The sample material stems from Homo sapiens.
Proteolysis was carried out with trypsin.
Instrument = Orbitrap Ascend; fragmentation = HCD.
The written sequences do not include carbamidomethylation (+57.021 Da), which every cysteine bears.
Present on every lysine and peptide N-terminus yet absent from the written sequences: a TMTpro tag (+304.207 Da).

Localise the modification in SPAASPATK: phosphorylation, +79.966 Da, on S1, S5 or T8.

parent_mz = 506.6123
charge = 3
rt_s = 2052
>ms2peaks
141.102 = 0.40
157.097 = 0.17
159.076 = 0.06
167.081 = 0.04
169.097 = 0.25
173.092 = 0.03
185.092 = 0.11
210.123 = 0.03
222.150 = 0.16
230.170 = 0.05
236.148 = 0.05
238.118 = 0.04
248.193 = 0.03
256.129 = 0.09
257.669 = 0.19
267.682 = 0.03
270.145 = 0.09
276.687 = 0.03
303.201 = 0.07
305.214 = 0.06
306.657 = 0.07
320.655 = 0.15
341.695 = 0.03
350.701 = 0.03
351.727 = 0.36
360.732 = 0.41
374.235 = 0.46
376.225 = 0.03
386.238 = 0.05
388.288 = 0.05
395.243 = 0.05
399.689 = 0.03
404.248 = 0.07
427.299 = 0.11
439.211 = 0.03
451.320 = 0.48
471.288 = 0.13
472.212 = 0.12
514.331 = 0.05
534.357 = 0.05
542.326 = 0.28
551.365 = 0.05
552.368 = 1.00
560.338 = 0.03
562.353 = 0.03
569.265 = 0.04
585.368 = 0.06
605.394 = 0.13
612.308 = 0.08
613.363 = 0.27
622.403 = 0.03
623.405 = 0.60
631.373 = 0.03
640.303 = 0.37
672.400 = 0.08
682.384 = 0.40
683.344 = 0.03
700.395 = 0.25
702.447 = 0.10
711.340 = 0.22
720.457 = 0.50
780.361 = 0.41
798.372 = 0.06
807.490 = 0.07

The modification resides on S1; written in full, S[Phospho]PAASPATK. For b1+ at 472.212, b3+ at 640.303 and b4+ at 711.340, S1 gives a match and placement on S5 gives none. The modification must be on S1, not on T8, to fit y2+ at 552.368, y3+ at 623.405 and y4+ at 720.457.

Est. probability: 99%
Fragment matches: 552.368 -> y2+; 623.405 -> y3+; 720.457 -> y4+; 451.320 -> y1+; 780.361 -> b5-H2O+; 360.732 -> y4++; 141.102 -> int PA-CO; 640.303 -> b3+; 351.727 -> y4-H2O++; 542.326 -> b3-H3PO4+; 613.363 -> b4-H3PO4+; 169.097 -> int PA; 700.395 -> b5-H3PO4+; 711.340 -> b4+; 157.097 -> int SP-CO; 605.394 -> y3-H2O+; 471.288 -> b2-H3PO4+; 472.212 -> b1+; 185.092 -> int SP; 702.447 -> y4-H2O+; 256.129 -> int ASP; 270.145 -> int PAT; 612.308 -> a3+; 303.201 -> y3-H2O++; 807.490 -> y5+; 404.248 -> y5++; 159.076 -> int AS; 798.372 -> b5+; 305.214 -> cleaved tag; 395.243 -> y5-H2O++; 534.357 -> y2-H2O+; 569.265 -> b2+; 238.118 -> int ASP-H2O; 167.081 -> int SP-H2O; 276.687 -> y2++; 267.682 -> y2-H2O++; 683.344 -> a4+; 173.092 -> int AT